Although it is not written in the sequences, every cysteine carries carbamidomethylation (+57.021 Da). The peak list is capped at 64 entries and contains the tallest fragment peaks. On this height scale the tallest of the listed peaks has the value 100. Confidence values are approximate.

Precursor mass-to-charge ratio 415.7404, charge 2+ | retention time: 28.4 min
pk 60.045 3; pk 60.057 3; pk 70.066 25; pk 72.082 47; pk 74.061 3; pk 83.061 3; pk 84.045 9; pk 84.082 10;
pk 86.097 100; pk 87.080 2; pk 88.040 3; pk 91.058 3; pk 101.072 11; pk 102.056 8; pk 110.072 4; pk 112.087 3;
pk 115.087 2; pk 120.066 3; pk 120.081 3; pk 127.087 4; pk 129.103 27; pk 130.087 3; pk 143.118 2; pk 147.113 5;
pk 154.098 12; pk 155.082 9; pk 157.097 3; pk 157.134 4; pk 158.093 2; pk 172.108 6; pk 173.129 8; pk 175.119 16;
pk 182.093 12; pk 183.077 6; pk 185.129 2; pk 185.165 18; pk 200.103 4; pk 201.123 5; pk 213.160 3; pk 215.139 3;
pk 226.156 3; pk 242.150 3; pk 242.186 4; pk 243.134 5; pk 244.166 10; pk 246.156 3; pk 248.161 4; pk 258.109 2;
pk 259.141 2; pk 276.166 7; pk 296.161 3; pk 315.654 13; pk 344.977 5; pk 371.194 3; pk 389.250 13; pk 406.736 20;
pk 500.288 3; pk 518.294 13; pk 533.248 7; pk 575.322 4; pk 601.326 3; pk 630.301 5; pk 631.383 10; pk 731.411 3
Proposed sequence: QALELTR, probability 0.98
Modified residues: none
Chemical formula: C35H63N11O12
Theoretical neutral mass: 829.4658 Da
Bond coverage: 5 of 6
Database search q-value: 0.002
Precursor neutral mass: 829.466 Da
Residues whose order the peaks leave open: Q1-A2
Fragment matches: 74.061 = immonium T; 84.045 = immonium E-H2O; 86.097 = immonium L/I; 101.072 = a1+; 102.056 = immonium E; 112.087 = immonium R-NH3; 157.134 = internal AL-CO; 158.093 = y1-NH3+; 172.108 = a2+; 175.119 = y1+; 182.093 = b2-H2O+; 183.077 = b2-NH3+; 185.129 = internal AL; 200.103 = b2+; 215.139 = internal LT; 243.134 = internal LE; 259.141 = y2-NH3+; 276.166 = y2+; 296.161 = b3-NH3+; 389.250 = y3+; 406.736 = parent-H2O++; 500.288 = y4-H2O+; 518.294 = y4+; 631.383 = y5+

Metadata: The material is from Paracoccus denitrificans PD1222. Experimental condition: strain: PD1222; material: cells; time: mid-exponential phase; extract: SDS lysate, tryptic peptides (SP3). Digestion was done with trypsin. The instrument used was Q Exactive.